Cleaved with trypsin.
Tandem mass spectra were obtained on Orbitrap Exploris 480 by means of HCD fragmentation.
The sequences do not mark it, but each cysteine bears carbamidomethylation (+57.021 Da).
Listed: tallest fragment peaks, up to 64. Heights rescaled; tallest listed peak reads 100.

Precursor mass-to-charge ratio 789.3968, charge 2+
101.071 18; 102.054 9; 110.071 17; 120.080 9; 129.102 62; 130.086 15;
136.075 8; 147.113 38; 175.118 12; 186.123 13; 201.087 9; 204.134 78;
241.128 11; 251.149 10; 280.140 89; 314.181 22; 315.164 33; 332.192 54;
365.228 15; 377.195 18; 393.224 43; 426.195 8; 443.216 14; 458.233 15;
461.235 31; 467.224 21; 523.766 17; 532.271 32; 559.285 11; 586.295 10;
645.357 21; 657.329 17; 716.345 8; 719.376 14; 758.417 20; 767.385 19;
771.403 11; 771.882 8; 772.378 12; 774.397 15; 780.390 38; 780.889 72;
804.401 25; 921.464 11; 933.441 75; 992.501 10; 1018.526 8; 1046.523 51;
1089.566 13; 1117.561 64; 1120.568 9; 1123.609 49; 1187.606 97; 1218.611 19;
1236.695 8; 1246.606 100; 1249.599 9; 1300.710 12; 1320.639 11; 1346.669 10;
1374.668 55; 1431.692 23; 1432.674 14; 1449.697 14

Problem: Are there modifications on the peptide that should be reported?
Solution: No, there is none to report.

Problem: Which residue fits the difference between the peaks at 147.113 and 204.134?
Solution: Difference 57.021, in line with glycine (G) (residue mass 57.021).

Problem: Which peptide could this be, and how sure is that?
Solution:
1. TRAEQAFELAEQGK (99%)

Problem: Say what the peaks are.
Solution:
- 147.11: y1
- 204.13: y2
- 332.19: y3
- 461.24: y4
- 532.27: y5
- 645.36: y6
- 774.40: y7
- 921.46: y8
- 992.50: y9
- 1120.57: y10
- 1249.60: y11
- 1320.64: y12
- 458.23: b4
- 586.30: b5
- 657.33: b6
- 804.40: b7
- 933.44: b8
- 467.22: b8²⁺
- 1046.52: b9
- 523.77: b9²⁺
- 1117.56: b10
- 559.29: b10²⁺
- 1246.61: b11
- 1374.67: b12
- 1431.69: b13
- 716.35: b13²⁺
- 129.10: y1-H2O
- 130.09: y1-NH3
- 186.12: y2-H2O
- 314.18: y3-H2O
- 315.16: y3-NH3
- 241.13: b2-NH3
- 1018.53: a9
- 1089.57: a10
- 1218.61: a11
- 1346.67: a12
- 780.39: prec-H2O²⁺
- 780.89: prec-NH3²⁺
- 201.09: int(AE)
- 443.22: int(ELAE)
- 101.07: Imm-Q
- 102.05: Imm-E
- 120.08: Imm-F

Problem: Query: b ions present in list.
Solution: b4, b5, b6, b7, b8, b9, b10, b11, b12 and b13.

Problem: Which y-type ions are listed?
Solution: y1, y2, y3, y4, y5, y6, y7, y8, y9, y10, y11 and y12.